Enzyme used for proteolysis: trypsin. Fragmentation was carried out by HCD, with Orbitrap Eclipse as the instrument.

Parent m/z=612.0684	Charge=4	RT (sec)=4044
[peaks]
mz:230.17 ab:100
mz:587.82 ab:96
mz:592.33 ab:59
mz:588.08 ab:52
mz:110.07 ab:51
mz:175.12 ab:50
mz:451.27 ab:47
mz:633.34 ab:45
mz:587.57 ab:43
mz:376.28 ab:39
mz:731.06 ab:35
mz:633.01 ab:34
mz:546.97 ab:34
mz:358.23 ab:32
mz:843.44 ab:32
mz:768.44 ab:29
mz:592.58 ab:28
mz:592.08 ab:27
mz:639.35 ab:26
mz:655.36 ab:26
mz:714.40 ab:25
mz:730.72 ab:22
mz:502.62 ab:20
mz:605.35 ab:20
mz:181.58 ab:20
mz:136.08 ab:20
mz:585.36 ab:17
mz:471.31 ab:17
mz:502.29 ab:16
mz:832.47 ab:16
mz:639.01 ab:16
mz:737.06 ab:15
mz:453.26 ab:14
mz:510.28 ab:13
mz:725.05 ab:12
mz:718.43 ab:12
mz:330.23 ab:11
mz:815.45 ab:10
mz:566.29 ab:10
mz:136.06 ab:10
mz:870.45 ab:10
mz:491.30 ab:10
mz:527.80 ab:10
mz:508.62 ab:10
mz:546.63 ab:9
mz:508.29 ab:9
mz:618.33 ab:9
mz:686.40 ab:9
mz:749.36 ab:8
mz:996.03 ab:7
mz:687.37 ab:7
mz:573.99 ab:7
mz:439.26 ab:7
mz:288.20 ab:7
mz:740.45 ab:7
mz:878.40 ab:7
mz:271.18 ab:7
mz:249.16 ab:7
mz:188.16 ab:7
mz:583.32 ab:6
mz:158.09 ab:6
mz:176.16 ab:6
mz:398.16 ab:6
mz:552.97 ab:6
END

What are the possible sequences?
[TMT6plex]-QLNEEIRK[TMT6plex]ENS[Phospho]DYIR
Match probability: 99%

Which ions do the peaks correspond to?
175.12 -> y1, 288.20 -> y2, 451.27 -> y3, 566.29 -> y4, 358.23 -> b1, 471.31 -> b2, 585.36 -> b3, 714.40 -> b4, 843.44 -> b5, 158.09 -> y1-NH3, 271.18 -> y2-NH3, 749.36 -> y6-H3PO4, 878.40 -> y7-H3PO4, 618.33 -> y8-H3PO4 2+, 330.23 -> a1, 686.40 -> a4, 815.45 -> a5, 587.57 -> precursor-H3PO4 4+, 136.08 -> Y immonium, 230.17 -> tag ion, 587.82 -> precursor-H3PO4 4+ iso1, 588.08 -> precursor-H3PO4 4+ iso2

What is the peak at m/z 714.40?
The peak at m/z 714.40 is assigned to b4, which represents the first 4 residues (QLNE), charge 1+.